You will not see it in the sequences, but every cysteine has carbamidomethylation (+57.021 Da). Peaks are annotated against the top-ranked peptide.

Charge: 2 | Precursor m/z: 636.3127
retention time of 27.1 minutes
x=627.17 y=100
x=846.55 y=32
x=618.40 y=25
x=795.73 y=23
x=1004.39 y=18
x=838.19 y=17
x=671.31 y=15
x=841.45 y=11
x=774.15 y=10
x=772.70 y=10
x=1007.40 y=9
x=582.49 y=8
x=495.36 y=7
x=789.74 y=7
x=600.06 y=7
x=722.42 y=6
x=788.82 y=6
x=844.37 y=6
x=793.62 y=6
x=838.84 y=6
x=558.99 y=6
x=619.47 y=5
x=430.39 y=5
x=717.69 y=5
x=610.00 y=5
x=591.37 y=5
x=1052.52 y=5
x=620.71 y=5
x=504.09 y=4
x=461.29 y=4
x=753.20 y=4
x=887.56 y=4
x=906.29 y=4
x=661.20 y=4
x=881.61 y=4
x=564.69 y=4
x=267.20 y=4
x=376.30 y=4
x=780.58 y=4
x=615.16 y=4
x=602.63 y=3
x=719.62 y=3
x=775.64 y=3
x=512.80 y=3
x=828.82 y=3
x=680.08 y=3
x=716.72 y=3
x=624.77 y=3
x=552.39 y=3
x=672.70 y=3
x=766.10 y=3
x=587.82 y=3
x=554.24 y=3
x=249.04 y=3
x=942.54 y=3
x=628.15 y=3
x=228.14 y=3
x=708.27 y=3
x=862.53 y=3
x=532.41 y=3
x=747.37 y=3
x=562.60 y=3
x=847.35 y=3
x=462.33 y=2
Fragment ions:
461.29: b4-18
532.41: b5-18
591.37: y5
627.17: prec-18(2+)
722.42: y6
1007.40: y9
Top hit: TYTLAMEEVSK (prob. 85%)
Error: -0.5 ppm
Explained intensity: 26%
Cleavages seen: 3 of 10
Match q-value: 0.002
Source protein: Acyl-CoA dehydrogenase (acdA_1, A0A136WBL6)
Residues: 68-78
Taxon: Anaerotignum neopropionicum
Observed mass: 1270.611 Da
Peptide ends: one end was not made by the enzyme

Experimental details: The study covers Acetobacterium wieringae and Anaerotignum neopropionicum DSM 3847. The study asks how a synthetic co-culture of the carboxydotrophic acetogen Acetobacterium wieringae strain JM and the propionigenic Anaerotignum neopropionicum converts carbon monoxide into propionate. Co-cultures grown on CO with acetate were sampled for proteomics at the acetogenic phase (day 4) and at later propionigenic phases (days 11 and 15); gel lanes were cut into slices and measured separately. Conditions of this sample: strain: Acetobacterium wieringae strain JM + Anaerotignum neopropionicum DSM 3847; material: cell pellet; treatment: carbon monoxide with 20 mM acetate; medium: basal medium with 1 mM formate, 0.1 g/L yeast extract, 20 mM acetate, CO/N2/CO2 (50:30:20) headspace; time: day 15; extract: SDS lysate, in-gel trypsin digest; fraction: gel slice 2. The proteins were cleaved with trypsin. The fragmentation method was CID, and the measurements were made on LTQ Orbitrap. Fragment tolerance: 0.5 m/z.